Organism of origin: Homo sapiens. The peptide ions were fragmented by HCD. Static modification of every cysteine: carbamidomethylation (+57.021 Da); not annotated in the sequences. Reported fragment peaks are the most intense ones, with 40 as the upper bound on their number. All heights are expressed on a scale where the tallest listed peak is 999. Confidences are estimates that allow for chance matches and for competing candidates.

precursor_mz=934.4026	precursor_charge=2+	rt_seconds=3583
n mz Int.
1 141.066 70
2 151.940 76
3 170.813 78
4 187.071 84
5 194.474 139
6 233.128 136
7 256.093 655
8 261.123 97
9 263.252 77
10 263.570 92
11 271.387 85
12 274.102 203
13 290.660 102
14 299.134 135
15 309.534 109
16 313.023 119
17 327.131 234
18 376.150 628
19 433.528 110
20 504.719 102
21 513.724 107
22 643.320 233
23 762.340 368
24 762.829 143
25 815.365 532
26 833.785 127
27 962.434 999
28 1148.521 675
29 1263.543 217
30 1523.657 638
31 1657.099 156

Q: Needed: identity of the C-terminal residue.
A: That is arginine (R).

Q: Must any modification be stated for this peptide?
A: No.

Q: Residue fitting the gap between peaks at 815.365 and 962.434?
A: The residue matching the gap of 147.069 is phenylalanine (F), residue mass 147.068.

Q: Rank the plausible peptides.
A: {"ADSAPYDWFGDFSSFR": "confident, 99%"}

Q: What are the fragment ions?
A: y5 = 643.320 | y7 +GD = 815.365 | y8 +F = 962.434 | y9 +W = 1148.521 | y10 +D = 1263.543 | y12 +PY = 1523.657 | y12 2+ = 762.340 | b2 +AD = 187.071 | b3 +S = 274.102 | b3-H2O = 256.093 | b4-H2O = 327.131 | PY-CO internal = 233.128 | PY internal = 261.123 | PYD internal = 376.150